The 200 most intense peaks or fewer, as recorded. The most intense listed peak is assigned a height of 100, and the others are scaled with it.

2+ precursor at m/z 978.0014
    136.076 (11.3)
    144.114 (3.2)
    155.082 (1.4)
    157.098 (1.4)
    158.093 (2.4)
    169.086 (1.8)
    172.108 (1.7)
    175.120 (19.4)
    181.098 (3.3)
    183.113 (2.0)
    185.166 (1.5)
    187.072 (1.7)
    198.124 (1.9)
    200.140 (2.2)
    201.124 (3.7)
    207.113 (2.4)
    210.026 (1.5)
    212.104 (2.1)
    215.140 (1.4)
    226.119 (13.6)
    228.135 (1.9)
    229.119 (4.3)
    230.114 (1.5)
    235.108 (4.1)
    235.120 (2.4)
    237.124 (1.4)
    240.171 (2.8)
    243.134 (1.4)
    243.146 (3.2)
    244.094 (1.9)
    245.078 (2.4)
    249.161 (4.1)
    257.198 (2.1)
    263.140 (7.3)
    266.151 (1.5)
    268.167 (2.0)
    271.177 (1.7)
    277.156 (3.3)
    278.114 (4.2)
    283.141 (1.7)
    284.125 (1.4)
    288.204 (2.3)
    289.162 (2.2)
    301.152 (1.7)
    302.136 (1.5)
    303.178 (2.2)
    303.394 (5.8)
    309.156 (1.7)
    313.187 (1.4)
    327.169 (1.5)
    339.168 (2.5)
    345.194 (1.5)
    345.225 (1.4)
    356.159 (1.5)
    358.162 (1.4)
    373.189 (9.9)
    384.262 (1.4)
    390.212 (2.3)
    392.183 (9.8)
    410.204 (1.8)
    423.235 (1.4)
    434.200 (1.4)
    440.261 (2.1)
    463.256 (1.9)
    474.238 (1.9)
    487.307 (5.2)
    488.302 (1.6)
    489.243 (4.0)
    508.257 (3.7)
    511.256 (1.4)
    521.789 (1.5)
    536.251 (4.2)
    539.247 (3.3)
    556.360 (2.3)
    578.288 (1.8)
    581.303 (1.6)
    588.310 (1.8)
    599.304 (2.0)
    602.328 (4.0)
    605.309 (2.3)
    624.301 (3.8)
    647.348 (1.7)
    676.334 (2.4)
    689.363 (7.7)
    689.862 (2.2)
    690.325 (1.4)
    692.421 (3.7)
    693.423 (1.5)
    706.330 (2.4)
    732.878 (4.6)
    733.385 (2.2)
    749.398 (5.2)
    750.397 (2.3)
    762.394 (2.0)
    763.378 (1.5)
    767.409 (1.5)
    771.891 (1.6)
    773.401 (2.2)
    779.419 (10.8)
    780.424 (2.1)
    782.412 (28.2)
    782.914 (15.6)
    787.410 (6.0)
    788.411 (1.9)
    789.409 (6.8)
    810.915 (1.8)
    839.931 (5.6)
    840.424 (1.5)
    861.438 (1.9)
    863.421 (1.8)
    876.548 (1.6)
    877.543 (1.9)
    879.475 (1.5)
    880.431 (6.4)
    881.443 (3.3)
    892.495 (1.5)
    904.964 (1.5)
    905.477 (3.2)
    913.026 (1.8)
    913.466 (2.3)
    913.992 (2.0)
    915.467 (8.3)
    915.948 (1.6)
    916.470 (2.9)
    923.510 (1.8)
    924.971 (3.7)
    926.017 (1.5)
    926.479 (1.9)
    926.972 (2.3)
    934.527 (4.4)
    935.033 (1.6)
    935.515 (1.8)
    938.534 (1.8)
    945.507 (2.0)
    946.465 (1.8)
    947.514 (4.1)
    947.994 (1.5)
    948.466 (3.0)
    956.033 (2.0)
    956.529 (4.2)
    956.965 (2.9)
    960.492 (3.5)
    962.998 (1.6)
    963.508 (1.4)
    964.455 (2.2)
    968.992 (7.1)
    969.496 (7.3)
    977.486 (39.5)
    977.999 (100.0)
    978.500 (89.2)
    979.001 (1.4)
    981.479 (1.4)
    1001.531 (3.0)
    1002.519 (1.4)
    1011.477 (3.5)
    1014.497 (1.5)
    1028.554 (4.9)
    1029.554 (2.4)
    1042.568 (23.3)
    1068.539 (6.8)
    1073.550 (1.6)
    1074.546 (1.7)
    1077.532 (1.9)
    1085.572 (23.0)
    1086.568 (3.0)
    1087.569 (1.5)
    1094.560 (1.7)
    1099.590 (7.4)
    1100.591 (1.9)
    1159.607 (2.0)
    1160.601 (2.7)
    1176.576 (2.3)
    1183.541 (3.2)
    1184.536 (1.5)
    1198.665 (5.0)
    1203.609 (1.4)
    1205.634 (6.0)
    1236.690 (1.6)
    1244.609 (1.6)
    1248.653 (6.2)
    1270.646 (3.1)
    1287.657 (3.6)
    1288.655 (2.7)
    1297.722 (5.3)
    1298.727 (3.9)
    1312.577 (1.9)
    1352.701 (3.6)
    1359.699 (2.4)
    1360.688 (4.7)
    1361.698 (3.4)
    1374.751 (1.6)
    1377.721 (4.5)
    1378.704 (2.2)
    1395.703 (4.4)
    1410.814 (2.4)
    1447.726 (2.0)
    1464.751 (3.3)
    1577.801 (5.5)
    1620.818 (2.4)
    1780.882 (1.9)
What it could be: {"YLDVSPSVISDYEVGRR": "90%"}
Modified residues: none
Cleavages seen: 9 of 16
Observed mass: 1953.988 Da
Order taken from the database: Y1-L2, P6-V8, S10-D11, Y12-E13, V14-R16
Fragment ions: 977.999: parent++, 978.500: parent++ isotope, 782.412: y14++, 175.120: y1, 782.914: y14++ isotope, 136.076: imm Y, 779.419: y6, 392.183: b3, 689.363: y12++, 969.496: parent-H2O++ isotope, 968.992: parent-H2O++, 839.931: y15++, 487.307: y4, 1360.688: y12-NH3, 732.878: y13++, 1377.721: y12, 249.161: a2, 1361.698: y12-NH3 isotope, 277.156: b2, 1464.751: y13, 1359.699: y12-H2O, 158.093: y1-NH3, 1176.576: b11, 689.862: y12++ isotope, 773.401: y14-H2O++, 733.385: y13++ isotope, 964.455: y8-NH3, 780.424: y6 isotope, 599.304: int. PSVISD, 1447.726: y13-NH3, 762.394: y6-NH3, 1780.882: b16, 1077.532: y9-NH3, 861.438: b8, 588.310: y10-H2O++, 578.288: b5, 1094.560: y9, 302.136: int. DVS, 284.125: int. DVS-H2O, 979.001: parent++ 2nd isotope, 981.479: y8

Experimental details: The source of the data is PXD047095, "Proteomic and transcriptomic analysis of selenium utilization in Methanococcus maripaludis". The sample comes from Methanococcus maripaludis. Experimental condition: strain: JJ (DSM 2067); genome: CP026606; material: cells; medium: McSe medium. The digest was prepared with trypsin. Precursors were fragmented using HCD; instrument: Q Exactive.